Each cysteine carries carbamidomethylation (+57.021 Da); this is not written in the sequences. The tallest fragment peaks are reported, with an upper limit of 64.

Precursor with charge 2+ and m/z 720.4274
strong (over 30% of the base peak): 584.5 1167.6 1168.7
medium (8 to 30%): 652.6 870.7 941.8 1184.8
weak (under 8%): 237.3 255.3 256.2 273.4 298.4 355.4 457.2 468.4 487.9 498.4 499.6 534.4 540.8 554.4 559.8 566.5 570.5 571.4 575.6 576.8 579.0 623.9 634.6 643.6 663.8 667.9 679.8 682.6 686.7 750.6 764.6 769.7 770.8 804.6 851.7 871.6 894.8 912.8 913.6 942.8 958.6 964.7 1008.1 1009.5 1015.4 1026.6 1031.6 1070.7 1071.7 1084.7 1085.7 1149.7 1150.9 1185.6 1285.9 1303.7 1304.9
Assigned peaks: 255.3 is b2-H2O; 273.4 is b2; 355.4 is y3; 570.5 is b5; 571.4 is b5 13C; 584.5 is y11++; 652.6 is y12++; 769.7 is y7; 770.8 is y7 13C; 870.7 is y8; 871.6 is y8 13C; 941.8 is y9; 942.8 is y9 13C; 1070.7 is y10; 1071.7 is y10 13C; 1085.7 is b10; 1149.7 is y11-H2O; 1167.6 is y11; 1168.7 is y11 13C; 1184.8 is b11
Plausible peptides:
#1 K(+8.01)K(+8.01)PEATSQAQVTK(+8.01): 0.99
Mods: a heavy SILAC label on K1, a heavy SILAC label on K2 and a heavy SILAC label on K13; Elemental formula: C42[13C]18H106N12[15N]6O21; Monoisotopic mass: 1438.8206 Da; Mass error: +13.6 ppm; Protein match: Methylcytosine dioxygenase TET1 (Tet1, Q3URK3); Position in protein: 612-624; Organism: Mus musculus; Residues the ladder does not order: S7-Q10, T12-K13

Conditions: Species sampled: Mus musculus. Experimental condition: material: embryonic stem cells; silac mix: empty vector IP (light) vs Tet1 FLAG IP (heavy). Protease for the digest: trypsin. Peptides were fragmented with CID and the spectra were recorded on LTQ Orbitrap Velos. Fragments were measured at unit resolution, so match them within 0.5 m/z.